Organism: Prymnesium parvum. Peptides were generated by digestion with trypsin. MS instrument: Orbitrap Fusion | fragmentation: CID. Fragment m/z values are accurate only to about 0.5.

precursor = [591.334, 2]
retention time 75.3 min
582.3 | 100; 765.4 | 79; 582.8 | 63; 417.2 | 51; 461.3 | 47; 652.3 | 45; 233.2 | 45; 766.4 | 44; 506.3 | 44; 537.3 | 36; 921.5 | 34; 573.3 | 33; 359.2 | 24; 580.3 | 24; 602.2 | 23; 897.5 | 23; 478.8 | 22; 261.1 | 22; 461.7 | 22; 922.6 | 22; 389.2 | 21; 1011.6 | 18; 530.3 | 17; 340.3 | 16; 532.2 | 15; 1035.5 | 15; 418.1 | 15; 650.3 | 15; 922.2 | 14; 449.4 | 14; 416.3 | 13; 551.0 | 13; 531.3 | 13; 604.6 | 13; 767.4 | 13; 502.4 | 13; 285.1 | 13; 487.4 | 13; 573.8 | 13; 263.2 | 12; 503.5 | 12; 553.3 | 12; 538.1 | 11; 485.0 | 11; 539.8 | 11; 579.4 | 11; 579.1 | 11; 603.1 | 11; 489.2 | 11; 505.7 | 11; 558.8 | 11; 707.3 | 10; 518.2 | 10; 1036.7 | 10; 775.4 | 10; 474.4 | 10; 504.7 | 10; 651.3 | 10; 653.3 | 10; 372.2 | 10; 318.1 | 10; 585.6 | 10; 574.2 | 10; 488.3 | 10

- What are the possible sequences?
  FIGVIDSFRK
Confidence in the match: 0.99

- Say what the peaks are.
  m/z 582.3: p-H2O²⁺
m/z 765.4: y(6)
m/z 417.2: b(4)
m/z 461.3: y(8)²⁺
m/z 652.3: y(5)
m/z 233.2: a(2)
m/z 766.4: y(6)+i
m/z 537.3: y(4)
m/z 921.5: y(8)
m/z 261.1: b(2)
m/z 389.2: a(4)
m/z 530.3: b(5)
m/z 1035.5: b(9)
m/z 418.1: b(4)+i
m/z 538.1: y(4)+i
m/z 653.3: y(5)+i
m/z 318.1: b(3)

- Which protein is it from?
  Uncharacterized protein (AB1Y20_009519, A0AB34K4G8), residues 545 to 554.

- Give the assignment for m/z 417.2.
  That's b(4) at m/z 417.2, in other words the first 4 residues (FIGV), charge 1+.

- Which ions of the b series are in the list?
  b2, b3, b4, b5 and b9.